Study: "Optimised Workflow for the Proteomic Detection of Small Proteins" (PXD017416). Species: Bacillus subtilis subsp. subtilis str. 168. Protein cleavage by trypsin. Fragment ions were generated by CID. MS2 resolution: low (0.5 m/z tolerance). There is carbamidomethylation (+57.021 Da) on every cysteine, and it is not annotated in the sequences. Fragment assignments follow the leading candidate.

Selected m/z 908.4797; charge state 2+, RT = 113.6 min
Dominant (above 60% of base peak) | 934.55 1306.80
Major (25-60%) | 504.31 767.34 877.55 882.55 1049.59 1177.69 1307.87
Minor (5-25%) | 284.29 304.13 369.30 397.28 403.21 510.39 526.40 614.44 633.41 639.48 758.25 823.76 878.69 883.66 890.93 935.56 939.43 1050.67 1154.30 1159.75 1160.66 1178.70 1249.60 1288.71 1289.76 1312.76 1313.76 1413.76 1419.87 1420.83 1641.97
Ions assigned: y8 at 934.55, y11 at 1306.80, y9 at 1049.59, b8 at 882.55, y7 at 877.55, y10 at 1177.69, y13^2 at 767.34, y4 at 504.31, y11+i at 1307.87, y8+i at 935.56, b5 at 510.39, y14^2 at 823.76, y9+i at 1050.67, y12 at 1419.87, y10+i at 1178.70, y5 at 633.41, b6 at 639.48, b8+i at 883.66, y12+i at 1420.83, b12 at 1312.76, b4 at 397.28, y11-18 at 1288.71, b12+i at 1313.76, y7+i at 878.69, y11-18+i at 1289.76, y10-17 at 1160.66, b13 at 1413.76, y3 at 403.21, y2 at 304.13, a4 at 369.30, b15 at 1641.97, y10-18 at 1159.75, b3 at 284.29
Peptide candidates: {"AVLLIEQDGPFETVER": 0.99}
Calculated mass: 1814.9414 Da; Organism: Bacillus subtilis; Precursor neutral mass: 1814.945 Da